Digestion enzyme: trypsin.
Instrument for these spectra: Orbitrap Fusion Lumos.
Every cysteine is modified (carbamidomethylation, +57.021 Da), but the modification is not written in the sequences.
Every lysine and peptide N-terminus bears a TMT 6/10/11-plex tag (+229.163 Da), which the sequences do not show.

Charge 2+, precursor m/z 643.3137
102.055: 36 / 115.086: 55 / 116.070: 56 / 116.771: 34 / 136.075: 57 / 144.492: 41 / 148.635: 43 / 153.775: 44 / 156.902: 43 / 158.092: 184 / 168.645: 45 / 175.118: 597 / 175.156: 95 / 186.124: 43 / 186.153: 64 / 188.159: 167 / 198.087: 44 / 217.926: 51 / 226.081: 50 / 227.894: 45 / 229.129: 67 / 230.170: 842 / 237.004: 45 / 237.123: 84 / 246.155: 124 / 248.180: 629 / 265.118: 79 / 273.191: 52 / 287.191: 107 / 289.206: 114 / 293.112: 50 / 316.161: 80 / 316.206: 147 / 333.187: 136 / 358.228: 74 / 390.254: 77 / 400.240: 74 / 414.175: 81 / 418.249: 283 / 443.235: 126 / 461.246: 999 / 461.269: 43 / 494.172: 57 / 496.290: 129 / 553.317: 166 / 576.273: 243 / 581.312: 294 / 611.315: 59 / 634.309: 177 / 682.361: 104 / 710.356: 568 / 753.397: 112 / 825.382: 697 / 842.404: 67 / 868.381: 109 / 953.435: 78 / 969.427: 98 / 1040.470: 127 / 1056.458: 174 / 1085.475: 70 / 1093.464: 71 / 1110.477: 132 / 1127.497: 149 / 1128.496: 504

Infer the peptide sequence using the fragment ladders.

Converting the precursor at m/z 643.3137 (2+) to neutral mass gives 1284.613 Da.

Reading from the C-terminal end, the y series starts at water plus a proton (19.018):
y1 175.118: +156.100 = R
y2 246.155: +71.037 = A
y3 333.187: +87.032 = S
y4 461.246: +128.059 = Q
y5 576.273: +115.027 = D
y7 868.381: +292.108 = possibly E + Y (order not shown)
y8 969.427: +101.046 = T
From the last y ion to the intact peptide (MH+): 316.19 = S with the terminal +229.16

The b ions, taken from the N-terminus, build up from a proton (1.007):
b2 418.249: +417.242 = possibly G + M, or S + T, after taking off the terminal +229.16 (order not shown)
b3 581.312: +163.063 = Y
b4 710.356: +129.044 = E
b5 825.382: +115.026 = D
b6 953.435: +128.053 = Q
b7 1040.470: +87.035 = S
Remainder from the last b ion to MH+ minus water: 227.14 = possibly A + R, or L/I + N, or Q + V (order not shown)

STYEDQSAR, calculated mass 1284.615 Da, is the peptide that was matched.

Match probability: 99%
Fragment matches: {"y1": 175.118, "y2": 246.155, "y3": 333.187, "y4": 461.246, "y5": 576.273, "y7": 868.381, "y8": 969.427, "b2": 418.249, "b3": 581.312, "b4": 710.356, "b5": 825.382, "b6": 953.435, "b7": 1040.470, "y1-NH3": 158.092, "y2-NH3": 229.129, "y3-NH3": 316.161, "y4-H2O": 443.235, "b2-H2O": 400.240, "a1": 289.206, "a2": 390.254, "a3": 553.317, "a4": 682.361, "p-H2O 2+": 634.309, "int. TY-CO": 237.123, "int. TY": 265.118, "int. YE": 293.112, "Imm-E": 102.055, "Imm-Y": 136.075, "whole tag": 230.170}